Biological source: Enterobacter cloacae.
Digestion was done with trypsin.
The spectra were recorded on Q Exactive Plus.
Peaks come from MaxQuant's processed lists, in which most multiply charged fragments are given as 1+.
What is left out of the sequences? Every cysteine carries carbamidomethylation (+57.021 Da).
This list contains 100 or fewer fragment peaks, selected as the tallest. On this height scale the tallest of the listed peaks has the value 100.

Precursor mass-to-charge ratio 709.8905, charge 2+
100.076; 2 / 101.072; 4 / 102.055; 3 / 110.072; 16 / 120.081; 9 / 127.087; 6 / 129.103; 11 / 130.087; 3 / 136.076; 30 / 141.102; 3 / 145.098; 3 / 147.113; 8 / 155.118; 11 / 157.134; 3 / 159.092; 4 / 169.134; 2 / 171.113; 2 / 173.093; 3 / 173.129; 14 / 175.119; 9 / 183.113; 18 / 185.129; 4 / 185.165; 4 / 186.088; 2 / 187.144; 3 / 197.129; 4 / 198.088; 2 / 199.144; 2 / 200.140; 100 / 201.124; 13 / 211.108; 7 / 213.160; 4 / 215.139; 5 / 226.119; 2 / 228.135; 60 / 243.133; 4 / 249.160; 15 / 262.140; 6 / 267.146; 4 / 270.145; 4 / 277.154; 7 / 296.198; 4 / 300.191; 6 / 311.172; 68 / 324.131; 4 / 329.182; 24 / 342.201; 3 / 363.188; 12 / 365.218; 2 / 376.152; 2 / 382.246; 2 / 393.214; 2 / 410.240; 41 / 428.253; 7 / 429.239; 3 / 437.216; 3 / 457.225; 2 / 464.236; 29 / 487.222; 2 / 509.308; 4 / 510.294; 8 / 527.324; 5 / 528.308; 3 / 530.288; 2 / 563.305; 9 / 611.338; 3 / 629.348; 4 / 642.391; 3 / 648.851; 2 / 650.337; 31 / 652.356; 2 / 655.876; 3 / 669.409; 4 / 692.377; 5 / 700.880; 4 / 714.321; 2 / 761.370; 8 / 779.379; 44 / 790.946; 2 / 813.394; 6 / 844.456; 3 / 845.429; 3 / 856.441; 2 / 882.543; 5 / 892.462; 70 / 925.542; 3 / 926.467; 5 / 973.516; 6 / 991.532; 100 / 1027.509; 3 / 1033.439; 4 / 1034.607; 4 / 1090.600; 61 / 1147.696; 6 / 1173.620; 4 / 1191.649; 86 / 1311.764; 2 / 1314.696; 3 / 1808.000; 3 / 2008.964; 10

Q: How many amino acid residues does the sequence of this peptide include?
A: It contains 13 residues.

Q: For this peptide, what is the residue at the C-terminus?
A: K = lysine.

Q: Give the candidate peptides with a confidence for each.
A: NLTVVLESVTTDK
Posterior probability: 99%

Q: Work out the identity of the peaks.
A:
- a2, 200.14
- y9, 991.53
- y11, 1191.65
- y8, 892.46
- b3-H2O, 311.17
- y10, 1090.60
- b2, 228.14
- y7, 779.38
- b4-H2O, 410.24
- y6, 650.34
- y4, 464.24
- b3, 329.18
- internal TV-H2O, 183.11
- internal TV-CO, 173.13
- internal TV, 201.12
- y3, 363.19
- y1-H2O, 129.10
- y5, 563.31
- b5-NH3, 510.29
- y7-H2O, 761.37
- y1, 147.11
- b2-NH3, 211.11
- b4, 428.25
- internal TVV, 300.19
- y2, 262.14
- y9-H2O, 973.52
- b5, 527.32
- internal LT, 215.14
- b5-H2O, 509.31
- internal VL, 213.16
- internal LT-H2O, 197.13
- internal LE, 243.13
- internal VL-CO, 185.17
- parent-H2O^2+, 700.88
- internal VLE, 342.20
- E immonium, 102.06
- y1-NH3, 130.09
- internal LT-CO, 187.14
- internal VV, 199.14